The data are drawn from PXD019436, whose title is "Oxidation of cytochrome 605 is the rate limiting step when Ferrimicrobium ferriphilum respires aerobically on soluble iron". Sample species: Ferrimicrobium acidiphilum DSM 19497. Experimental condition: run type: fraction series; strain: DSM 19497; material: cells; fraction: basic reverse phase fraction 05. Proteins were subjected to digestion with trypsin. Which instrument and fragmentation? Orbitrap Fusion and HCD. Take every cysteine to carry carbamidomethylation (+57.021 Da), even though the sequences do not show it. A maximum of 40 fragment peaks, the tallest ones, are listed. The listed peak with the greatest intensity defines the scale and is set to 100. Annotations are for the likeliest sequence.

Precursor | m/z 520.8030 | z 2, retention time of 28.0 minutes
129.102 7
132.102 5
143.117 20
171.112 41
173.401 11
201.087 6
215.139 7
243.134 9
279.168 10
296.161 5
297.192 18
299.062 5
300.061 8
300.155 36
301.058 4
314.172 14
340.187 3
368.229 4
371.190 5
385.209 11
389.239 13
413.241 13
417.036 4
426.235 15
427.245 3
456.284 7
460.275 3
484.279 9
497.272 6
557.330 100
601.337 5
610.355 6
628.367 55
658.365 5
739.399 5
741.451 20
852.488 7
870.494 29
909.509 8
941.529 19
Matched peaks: 557.33 [y5]; 628.37 [y6]; 171.11 [b2]; 300.16 [b3]; 870.49 [y8]; 741.45 [y7]; 143.12 [a2]; 941.53 [y9]; 297.19 [internal-PAK]; 426.24 [internal-PAKE]; 314.17 [internal-AEL]; 413.24 [b4]; 389.24 [y3]; 385.21 [internal-AELA]; 279.17 [y5^2]; 243.13 [y2-18]; 484.28 [b5]; 909.51 [b9]; 852.49 [y8-18]; 456.28 [a5]; 201.09 [internal-AE]; 610.36 [y6-18]; 132.10 [y1]; 296.16 [internal-AEL-18]; 368.23 [internal-APAK]; 460.28 [y4]
Peptide call: VAELAPAKEL
Posterior probability: 0.99
Monoisotopic mass: 1039.5914 Da
Precursor mass error: +0.1 ppm
Intensity explained: 86%
Cleavages seen: 8 of 9
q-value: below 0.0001
Source protein: Glutathione import ATP-binding protein GsiA (gsiA2, A0A0D8FYC1)
Residues: 232-241
Species: Ferrimicrobium acidiphilum
Neutral mass: 1039.591 Da
Peptide ends: one end was not made by the enzyme